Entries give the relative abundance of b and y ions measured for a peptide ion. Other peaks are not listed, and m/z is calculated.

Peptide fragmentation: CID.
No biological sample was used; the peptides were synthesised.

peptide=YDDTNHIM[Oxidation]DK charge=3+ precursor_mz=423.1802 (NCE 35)
147.113 51 y1+
205.091 4 y3++
261.633 8 y4++
262.140 79 y2+
279.098 204 b2+
330.163 40 y5++
373.641 37 b6++
387.184 120 y6++
394.124 87 b3+
409.175 76 y3+
437.708 124 y7++
495.172 999 b4+
495.221 999 y8++
503.700 18 b8++
522.259 65 y4+
552.735 937 y9++
561.214 68 b9++
609.215 5 b5+
659.318 15 y5+
746.274 8 b6+
773.361 6 y6+
859.358 2 b7+
874.409 2 y7+
989.436 1 y8+
1006.393 1 b8+

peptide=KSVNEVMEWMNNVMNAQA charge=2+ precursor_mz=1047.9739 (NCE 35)
315.203 14 b3+
403.194 46 y4+
429.246 90 b4+
534.234 83 y5+
552.263 48 b9++
558.288 145 b5+
633.302 108 y6+
657.357 234 b6+
747.345 89 y7+
781.361 153 b13++
788.397 525 b7+
861.388 298 y8+
903.902 328 b15++
917.440 521 b8+
939.421 497 b16++
992.429 282 y9+
1003.450 999 b17++
1103.519 342 b9+
1178.508 256 y10+
1234.559 273 b10+
1307.551 136 y11+
1348.602 121 b11+
1438.591 95 y12+
1462.645 67 b12+
1537.660 69 y13+
1561.714 283 b13+
1666.702 40 y14+
1692.754 158 b14+
1780.745 40 y15+
1806.797 43 b15+
1877.834 101 b16+
1879.814 7 y16+

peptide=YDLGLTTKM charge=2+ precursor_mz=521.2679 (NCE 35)
150.058 99 y1+
278.153 134 y2+
279.098 694 b2+
297.170 3 y5++
325.681 1 y6++
379.201 173 y3+
382.223 136 y7++
392.182 238 b3+
439.736 7 y8++
446.742 102 b8++
449.203 122 b4+
480.249 763 y4+
562.287 797 b5+
593.333 195 y5+
650.354 859 y6+
663.335 128 b6+
763.438 999 y7+
764.383 610 b7+
878.465 134 y8+
892.477 781 b8+

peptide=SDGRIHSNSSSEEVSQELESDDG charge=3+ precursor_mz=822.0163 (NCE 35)
260.088 2 b3+
306.093 7 y3+
333.670 3 b6++
377.186 6 b7++
393.125 53 y4+
416.189 3 b4+
434.207 19 b8++
477.723 16 b9++
521.239 15 b10++
522.168 48 y5+
529.273 4 b5+
564.755 11 b11++
629.276 120 b12++
635.252 61 y6+
666.332 13 b6+
693.798 283 b13++
743.332 999 b14++
753.364 18 b7+
764.294 320 y7+
786.848 132 b15++
850.877 212 b16++
867.407 4 b8+
892.353 43 y8+
915.398 303 b17++
954.439 6 b9+
968.388 4 y18++
971.940 368 b18++
979.385 286 y9+
1024.930 6 y19++
1036.462 591 b19++
1041.471 5 b10+
1078.453 51 y10+
1079.978 66 b20++
1128.503 18 b11+
1131.491 14 y21++
1137.491 147 b21++
1195.005 5 b22++
1207.496 32 y11+
1257.545 4 b12+
1336.539 4 y12+
1386.588 1 b13+
1423.571 7 y13+
1485.656 1 b14+
1510.603 10 y14+
1597.635 1 y15+

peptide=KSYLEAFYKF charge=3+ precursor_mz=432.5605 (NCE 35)
166.086 484 y1+
190.102 4 b3++
216.134 15 b2+
229.126 54 y3++
246.644 34 b4++
294.181 87 y2+
302.660 609 y4++
311.166 249 b5++
338.179 808 y5++
346.684 517 b6++
379.198 106 b3+
402.700 116 y6++
420.219 488 b7++
457.245 780 y3+
459.242 28 y7++
492.282 357 b4+
501.750 39 b8++
565.798 999 b9++
584.290 21 y9++
604.313 713 y4+
621.324 700 b5+
675.350 400 y5+
692.361 479 b6+
804.393 14 y6+
839.430 33 b7+
1002.493 62 b8+

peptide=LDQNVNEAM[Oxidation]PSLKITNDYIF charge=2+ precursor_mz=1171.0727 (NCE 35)
442.234 10 y3+
471.220 33 b4+
557.261 15 y4+
570.288 83 b5+
607.327 73 y10++
671.304 18 y5+
684.331 27 b6+
728.859 2 b13++
729.371 18 y12++
772.351 54 y6+
785.401 49 b14++
813.374 144 b7+
829.411 20 y14++
835.925 20 b15++
884.411 91 b8+
885.435 35 y7+
886.432 30 y15++
892.946 141 b16++
935.966 14 y16++
950.459 147 b17++
1013.530 297 y8+
1031.446 713 b9+
1031.991 713 b18++
1057.017 258 y18++
1088.533 922 b19++
1114.531 30 y19++
1126.614 87 y9+
1128.499 47 b10+
1213.646 77 y10+
1215.531 46 b11+
1310.699 999 y11+
1328.615 150 b12+
1456.710 130 b13+
1457.734 166 y12+
1528.772 150 y13+
1569.794 195 b14+
1657.814 49 y14+
1670.842 173 b15+
1771.857 201 y15+
1784.885 49 b16+
1899.912 50 b17+

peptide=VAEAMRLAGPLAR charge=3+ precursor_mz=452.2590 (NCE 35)
171.113 160 b2+
175.119 8 y1+
180.124 1 y3++
228.650 48 y4++
246.156 8 y2+
257.161 32 y5++
292.679 13 y6++
300.155 32 b3+
329.671 19 b6++
349.221 7 y7++
359.240 19 y3+
371.193 40 b4+
386.213 44 b7++
421.731 130 b8++
427.272 59 y8++
456.293 34 y4+
492.792 184 y9++
498.768 6 b10++
502.233 5 b5+
513.314 164 y5+
528.311 360 y10++
555.310 10 b11++
584.352 88 y6+
592.832 999 y11++
628.351 520 y12++
658.334 11 b6+
697.436 7 y7+
771.418 17 b7+
842.455 13 b8+
899.477 11 b9+
984.577 1 y9+

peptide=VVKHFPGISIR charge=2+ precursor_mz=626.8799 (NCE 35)
175.119 1 y1+
199.144 12 b2+
273.174 8 y5++
288.203 74 y2+
306.187 5 b5++
327.239 46 b3+
375.235 54 y3+
383.224 20 b7++
395.235 19 y7++
463.764 603 y8++
464.298 603 b4+
483.282 16 b9++
488.319 32 y4+
527.811 598 y9++
539.824 15 b10++
545.341 54 y5+
577.346 127 y10++
611.366 380 b5+
642.393 873 y6+
708.419 19 b6+
765.441 16 b7+
789.462 692 y7+
878.525 42 b8+
926.521 999 y8+
965.557 53 b9+
1054.616 57 y9+
1078.641 43 b10+
1153.684 2 y10+

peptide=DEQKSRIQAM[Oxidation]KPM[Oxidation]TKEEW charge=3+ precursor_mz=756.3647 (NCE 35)
245.077 59 b2+
294.635 3 b5++
296.142 3 y4++
334.140 30 y2+
372.685 14 b6++
373.135 70 b3+
420.184 5 y6++
429.227 26 b7++
463.182 49 y3+
468.710 68 y7++
493.257 31 b8++
501.230 20 b4+
528.775 42 b9++
532.758 48 y8++
588.262 39 b5+
591.277 76 y4+
602.293 290 b10++
606.275 28 y9++
641.794 73 y10++
666.340 582 b11++
692.325 147 y5+
714.867 114 b12++
744.363 339 b6+
788.385 45 b13++
838.908 162 b14++
839.360 162 y6+
840.416 88 y13++
857.448 74 b7+
883.932 568 y14++
902.956 411 b15++
936.413 999 y7+
947.979 332 y15++
967.477 511 b16++
985.506 181 b8+
1012.009 128 y16++
1031.998 577 b17++
1056.543 110 b9+
1064.508 62 y8+
1076.530 4 y17++
1203.579 55 b10+
1211.543 26 y9+
1282.581 27 y10+
1331.674 32 b11+
1523.723 1 y12+

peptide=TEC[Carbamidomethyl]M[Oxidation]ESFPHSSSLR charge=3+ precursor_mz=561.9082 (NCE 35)
175.119 8 y1+
188.121 1 y3++
231.098 117 b2+
275.153 1 y5++
288.203 38 y2+
343.683 91 y6++
375.235 7 y3+
391.128 26 b3+
392.209 169 y7++
462.267 24 y4+
465.743 123 y8++
509.259 159 y9++
538.164 47 b4+
549.299 126 y5+
568.213 1 b9++
573.781 67 y10++
611.729 3 b10++
647.298 259 y11++
655.245 7 b11++
667.206 31 b5+
686.358 49 y6+
698.761 49 b12++
727.314 999 y12++
754.238 44 b6+
755.303 14 b13++
783.411 126 y7+
791.835 42 y13++
901.307 21 b7+
930.479 12 y8+
998.359 1 b8+
1017.511 12 y9+
1146.554 8 y10+

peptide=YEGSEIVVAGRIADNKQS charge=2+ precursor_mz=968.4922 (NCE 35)
293.113 12 b2+
350.135 27 b3+
362.203 21 y3+
437.167 9 b4+
476.246 138 y4+
530.281 21 y10++
566.209 27 b5+
579.815 5 y11++
581.299 8 b11++
591.273 55 y5+
629.349 12 y12++
662.310 49 y6+
673.359 7 b13++
679.293 47 b6+
685.891 31 y13++
750.412 53 y14++
775.394 42 y7+
778.362 64 b7+
787.894 11 b15++
793.928 23 y15++
822.439 242 y16++
851.942 51 b16++
877.430 58 b8+
886.961 21 y17++
915.971 999 b17++
931.496 58 y8+
948.467 38 b9+
988.517 318 y9+
1005.489 6 b10+
1059.554 434 y10+
1158.623 410 y11+
1161.590 132 b11+
1257.691 288 y12+
1274.674 136 b12+
1345.711 245 b13+
1370.775 82 y13+
1460.738 564 b14+
1499.818 14 y14+
1574.781 82 b15+
1586.850 2 y15+
1643.871 10 y16+
1702.876 77 b16+
1772.914 1 y17+

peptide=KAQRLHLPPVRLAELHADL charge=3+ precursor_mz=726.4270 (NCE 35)
228.116 1 y4++
247.129 6 y2+
299.195 4 b5++
318.166 12 y3+
328.198 4 b3+
349.179 4 y6++
367.725 14 b6++
424.267 132 b7++
441.240 9 y8++
455.225 62 y4+
472.793 39 b8++
484.299 20 b4+
519.291 4 y9++
521.319 11 b9++
568.309 138 y5+
597.383 23 b5+
617.351 37 y11++
648.904 44 b11++
665.878 351 y12++
697.352 26 y6+
705.446 59 b12++
722.420 2 y13++
734.442 23 b6+
740.965 59 b13++
768.389 15 y7+
790.949 8 y14++
805.486 747 b14++
847.491 350 y15++
847.526 350 b7+
862.028 999 b15++
881.473 12 y8+
925.542 19 y16++
930.558 349 b16++
966.076 28 b17++
989.571 36 y17++
1023.590 47 b18++
1025.089 89 y18++
1037.574 6 y9+
1041.632 2 b9+
1136.642 7 y10+
1140.700 5 b10+
1233.695 15 y11+
1296.801 2 b11+
1330.748 33 y12+
1443.832 2 y13+

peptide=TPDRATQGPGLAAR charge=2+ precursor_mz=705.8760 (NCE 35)
199.108 1 b2+
246.156 15 y2+
314.135 11 b3+
317.193 21 y3+
321.190 5 y7++
385.219 9 y8++
414.204 16 b8++
430.277 23 y4+
470.236 44 b4+
471.262 27 y10++
487.299 19 y5+
491.241 17 b10++
541.273 363 b5+
549.312 999 y11++
583.302 44 b12++
584.352 99 y6+
606.826 272 y12++
641.373 219 y7+
642.321 122 b6+
655.352 112 y13++
769.432 40 y8+
770.379 61 b7+
827.401 45 b8+
870.479 60 y9+
924.453 18 b9+
941.516 149 y10+
981.475 26 b10+
1094.559 44 b11+
1097.617 6 y11+
1165.596 34 b12+
1212.644 1 y12+
1236.633 101 b13+

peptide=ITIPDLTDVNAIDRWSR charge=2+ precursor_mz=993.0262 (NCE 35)
328.223 2 b3+
425.276 3 b4+
448.230 151 y3+
509.265 16 y8++
540.303 11 b5+
558.799 344 y9++
604.331 387 y4+
616.313 38 y10++
653.387 12 b6+
666.836 20 y11++
719.358 18 y5+
723.378 999 y12++
754.435 13 b7+
769.415 2 b14++
780.892 14 y13++
829.418 307 y14++
832.442 21 y6+
862.454 12 b15++
869.461 70 b8+
885.960 118 y15++
903.480 31 y7+
905.970 9 b16++
936.484 35 y16++
968.530 23 b9+
1017.522 21 y8+
1082.573 19 b10+
1116.591 293 y9+
1153.610 19 b11+
1231.618 16 y10+
1266.694 8 b12+
1332.666 14 y11+
1381.721 77 b13+
1445.750 14 y12+
1537.822 19 b14+
1560.776 4 y13+
1657.829 15 y14+
1723.901 12 b15+
1770.913 1 y15+
1810.933 41 b16+